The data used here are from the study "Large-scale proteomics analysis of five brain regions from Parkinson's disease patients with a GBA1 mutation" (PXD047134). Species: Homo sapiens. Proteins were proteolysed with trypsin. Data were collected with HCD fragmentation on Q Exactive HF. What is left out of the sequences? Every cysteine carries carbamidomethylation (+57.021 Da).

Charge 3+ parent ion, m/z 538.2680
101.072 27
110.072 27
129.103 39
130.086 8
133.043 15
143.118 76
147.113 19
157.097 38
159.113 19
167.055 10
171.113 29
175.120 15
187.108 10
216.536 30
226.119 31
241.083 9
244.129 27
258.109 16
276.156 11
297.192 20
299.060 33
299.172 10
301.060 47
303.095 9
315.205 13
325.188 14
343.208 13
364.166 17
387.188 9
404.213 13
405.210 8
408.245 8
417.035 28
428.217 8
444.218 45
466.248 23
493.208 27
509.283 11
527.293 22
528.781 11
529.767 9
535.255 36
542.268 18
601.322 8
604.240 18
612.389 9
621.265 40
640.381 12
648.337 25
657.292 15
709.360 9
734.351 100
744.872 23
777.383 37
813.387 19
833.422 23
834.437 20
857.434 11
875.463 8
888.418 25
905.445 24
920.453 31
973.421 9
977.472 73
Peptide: RSVPSLCGVDHTER [highly likely, 90%]
Modified residues: only the fixed ones; Molecular formula: C65H109N23O23S; Monoisotopic mass: 1611.7787 Da; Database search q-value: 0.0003; Protein match: Protein kinase C gamma type (PRKCG, P05129); Position in protein: 144-157; Termini: one end was not made by the enzyme; Order not shown by the fragments: R1-V3, P4-S5, T12-E13
Marked peaks: 110.072 -> immonium H; 527.293 -> b5; 813.387 -> y7; 542.268 -> y4; 175.120 -> y1; 133.043 -> immonium C(cam); 657.292 -> y5; 343.208 -> b3; 640.381 -> b6; 509.283 -> b5-H2O; 857.434 -> b8; 973.421 -> y8; 405.210 -> y3